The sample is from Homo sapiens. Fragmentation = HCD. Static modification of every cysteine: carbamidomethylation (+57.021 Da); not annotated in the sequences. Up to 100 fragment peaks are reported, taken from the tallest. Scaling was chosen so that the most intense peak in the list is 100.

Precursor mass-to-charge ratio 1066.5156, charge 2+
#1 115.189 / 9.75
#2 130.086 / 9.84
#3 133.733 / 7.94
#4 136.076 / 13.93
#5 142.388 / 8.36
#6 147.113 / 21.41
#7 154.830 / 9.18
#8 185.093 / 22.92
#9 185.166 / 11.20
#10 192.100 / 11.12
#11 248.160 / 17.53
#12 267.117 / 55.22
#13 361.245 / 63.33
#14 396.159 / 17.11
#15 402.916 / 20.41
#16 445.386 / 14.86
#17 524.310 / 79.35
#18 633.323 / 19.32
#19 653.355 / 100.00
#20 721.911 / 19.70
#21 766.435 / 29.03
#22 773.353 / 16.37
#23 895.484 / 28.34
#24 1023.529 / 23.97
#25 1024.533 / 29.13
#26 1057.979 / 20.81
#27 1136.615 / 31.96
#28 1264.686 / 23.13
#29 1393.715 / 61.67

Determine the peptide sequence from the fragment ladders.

Precursor m/z 1066.5156 at 2+ works out to 2131.017 Da neutral mass.

y fragments, read from the C-terminus, starting with one water and one proton (19.018):
y1 147.113: +128.095 = K
y2 248.160: +101.047 = T
y3 361.245: +113.085 = L/I
y4 524.310: +163.065 = Y
y5 653.355: +129.045 = E
y6 766.435: +113.080 = L/I
y7 895.484: +129.049 = E
y8 1023.529: +128.045 = Q
y9 1136.615: +113.086 = L/I
y10 1264.686: +128.071 = Q
y11 1393.715: +129.029 = E
Intact peptide (MH+) less the final y ion: 738.31 = an unassigned stretch

Together the steps give {738.31}EQLQELEYLTK, with each open stretch written as its mass. L = Leu or Ile.

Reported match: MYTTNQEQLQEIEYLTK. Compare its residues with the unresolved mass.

The gap of 738.31 is MYTTNQ, calculated 738.301.
Its calculated mass is 2131.014 Da, and the precursor gives 2131.017.

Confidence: very strong
Marked peaks: 147.11: y1; 248.16: y2; 361.25: y3; 524.31: y4; 653.36: y5; 766.44: y6; 895.48: y7; 1023.53: y8; 1136.62: y9; 1264.69: y10; 1393.72: y11; 396.16: b3; 130.09: y1-NH3; 267.12: a2; 136.08: Y immonium; 1024.53: y8 isotope